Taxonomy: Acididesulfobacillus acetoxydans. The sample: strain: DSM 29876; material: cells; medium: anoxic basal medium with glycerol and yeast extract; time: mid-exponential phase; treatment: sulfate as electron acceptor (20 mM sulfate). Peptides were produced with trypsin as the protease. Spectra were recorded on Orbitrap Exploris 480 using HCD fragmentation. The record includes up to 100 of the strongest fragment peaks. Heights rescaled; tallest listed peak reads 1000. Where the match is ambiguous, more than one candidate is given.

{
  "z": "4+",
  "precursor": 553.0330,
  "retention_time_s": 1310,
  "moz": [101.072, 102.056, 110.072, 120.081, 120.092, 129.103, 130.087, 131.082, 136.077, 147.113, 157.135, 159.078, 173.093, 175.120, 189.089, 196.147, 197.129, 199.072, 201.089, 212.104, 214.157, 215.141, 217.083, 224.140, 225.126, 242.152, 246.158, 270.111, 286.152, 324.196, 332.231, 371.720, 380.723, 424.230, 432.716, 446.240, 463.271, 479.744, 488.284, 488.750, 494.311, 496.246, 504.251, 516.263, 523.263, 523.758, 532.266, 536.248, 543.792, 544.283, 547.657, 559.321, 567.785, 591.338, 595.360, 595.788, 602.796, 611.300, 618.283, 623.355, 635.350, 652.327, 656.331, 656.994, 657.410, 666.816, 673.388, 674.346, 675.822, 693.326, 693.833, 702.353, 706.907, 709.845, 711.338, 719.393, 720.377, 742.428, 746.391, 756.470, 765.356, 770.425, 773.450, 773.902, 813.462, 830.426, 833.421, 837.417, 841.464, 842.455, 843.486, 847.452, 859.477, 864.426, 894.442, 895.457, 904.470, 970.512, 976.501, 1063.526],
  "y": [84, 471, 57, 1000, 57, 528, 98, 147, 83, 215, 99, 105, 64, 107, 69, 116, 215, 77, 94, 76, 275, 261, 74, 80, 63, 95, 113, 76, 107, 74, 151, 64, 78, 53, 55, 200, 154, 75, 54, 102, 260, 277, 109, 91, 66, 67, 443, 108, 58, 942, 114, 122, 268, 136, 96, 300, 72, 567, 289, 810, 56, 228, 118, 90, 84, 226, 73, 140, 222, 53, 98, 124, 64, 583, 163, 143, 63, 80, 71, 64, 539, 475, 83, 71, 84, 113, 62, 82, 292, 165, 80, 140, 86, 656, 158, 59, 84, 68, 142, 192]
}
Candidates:
#1 ELLREFAESASEQQQMGKK (firm)
Modifications: none | Chemical formula: C93H153N27O33S | Precursor error: +8.3 ppm | Cleavages seen: 13 of 18 | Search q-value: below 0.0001 | Neutral mass: 2208.103 Da
Fragment matches:
101.072,Q immonium
102.056,a1
120.081,F immonium
129.103,y1-H2O
130.087,y1-NH3
131.082,int. SA-CO
147.113,y1
159.078,int. SA
173.093,int. AE-CO
189.089,int. ES-CO
199.072,int. ES-H2O
201.089,int. AE
215.141,a2
217.083,int. ES
225.126,b2-H2O
286.152,int. RE
332.231,y3
424.230,y7++
446.240,y4-NH3
463.271,y4
479.744,y8-H2O++
488.750,y8++
494.311,b4-H2O
523.263,y9-H2O++
523.758,y9-NH3++
532.266,y9++
567.785,y10++
591.338,y5
602.796,y11-NH3++
611.300,y11++
623.355,b5-H2O
656.331,y17+++
666.816,y12-H2O++
675.822,y12++
711.338,y13++
719.393,y6
770.425,b6-H2O
830.426,y7-NH3
841.464,b7-H2O
842.455,b7-NH3
847.452,y7
859.477,b7
970.512,b8-H2O
976.501,y8
1063.526,y9